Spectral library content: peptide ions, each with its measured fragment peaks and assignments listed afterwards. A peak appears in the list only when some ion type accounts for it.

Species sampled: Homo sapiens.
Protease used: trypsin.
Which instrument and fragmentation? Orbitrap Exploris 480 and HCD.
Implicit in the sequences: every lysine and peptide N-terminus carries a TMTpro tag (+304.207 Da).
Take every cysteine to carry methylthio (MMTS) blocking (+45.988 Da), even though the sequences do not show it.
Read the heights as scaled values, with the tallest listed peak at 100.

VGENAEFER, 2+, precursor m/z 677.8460
	112.09[13] [Imm-R-NH3]
	120.08[21] [Imm-F]
	158.09[23] [y1-NH3]
	175.12[100] [y1]
	301.11[11] [internal-GEN]
	305.21[60] [whole tag]
	376.29[23] [a1]
	404.28[33] [b1]
	434.20[10] [y3-NH3]
	451.23[23] [y3]
	590.35[19] [b3]
	651.31[11] [y5]
	704.39[10] [b4]
	765.35[14] [y6]
	775.43[17] [b5]
Probability: 0.99